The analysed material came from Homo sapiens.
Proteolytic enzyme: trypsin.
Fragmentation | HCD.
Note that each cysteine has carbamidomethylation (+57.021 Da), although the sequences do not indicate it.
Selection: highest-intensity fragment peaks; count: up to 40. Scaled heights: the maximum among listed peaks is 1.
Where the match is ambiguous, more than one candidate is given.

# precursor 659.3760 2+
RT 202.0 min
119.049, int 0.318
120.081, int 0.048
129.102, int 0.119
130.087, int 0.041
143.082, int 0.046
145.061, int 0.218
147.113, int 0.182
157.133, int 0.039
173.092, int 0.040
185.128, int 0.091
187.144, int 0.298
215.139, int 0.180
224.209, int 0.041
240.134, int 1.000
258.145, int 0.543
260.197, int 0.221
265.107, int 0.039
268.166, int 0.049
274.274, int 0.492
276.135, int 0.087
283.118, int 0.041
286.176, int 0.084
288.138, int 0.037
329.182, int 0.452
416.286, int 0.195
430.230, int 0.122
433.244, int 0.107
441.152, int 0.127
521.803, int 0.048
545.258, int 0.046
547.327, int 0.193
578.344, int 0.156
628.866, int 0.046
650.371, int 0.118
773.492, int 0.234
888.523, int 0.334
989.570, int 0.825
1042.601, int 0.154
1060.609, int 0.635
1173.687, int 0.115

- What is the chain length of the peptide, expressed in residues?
  12 residues in total.

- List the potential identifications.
  (carb)-TLATDILMGVLK
Reliability: 99%
Not ruled out: n/a

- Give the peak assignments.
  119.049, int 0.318 [none]
120.081, int 0.048 [none]
129.102, int 0.119 [y1-H2O]
130.087, int 0.041 [y1-NH3]
143.082, int 0.046 [none]
145.061, int 0.218 [b1]
147.113, int 0.182 [y1]
157.133, int 0.039 [int(LA-CO)]
173.092, int 0.040 [int(AT)]
185.128, int 0.091 [int(LA)]
187.144, int 0.298 [none]
215.139, int 0.180 [none]
224.209, int 0.041 [none]
240.134, int 1.000 [b2-H2O]
258.145, int 0.543 [b2]
260.197, int 0.221 [y2]
265.107, int 0.039 [none]
268.166, int 0.049 [int(LAT-H2O)]
274.274, int 0.492 [none]
276.135, int 0.087 [none]
283.118, int 0.041 [none]
286.176, int 0.084 [int(LAT)]
288.138, int 0.037 [int(MGV)]
329.182, int 0.452 [b3]
416.286, int 0.195 [y4]
430.230, int 0.122 [b4]
433.244, int 0.107 [none]
441.152, int 0.127 [none]
521.803, int 0.048 [y10-H2O++]
545.258, int 0.046 [b5]
547.327, int 0.193 [y5]
578.344, int 0.156 [y11-H2O++]
628.866, int 0.046 [none]
650.371, int 0.118 [prec-H2O++]
773.492, int 0.234 [y7]
888.523, int 0.334 [y8]
989.570, int 0.825 [y9]
1042.601, int 0.154 [y10-H2O]
1060.609, int 0.635 [y10]
1173.687, int 0.115 [y11]

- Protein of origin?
  ATP-dependent RNA helicase DHX15 (DHX15, O43143), residues 266 to 277.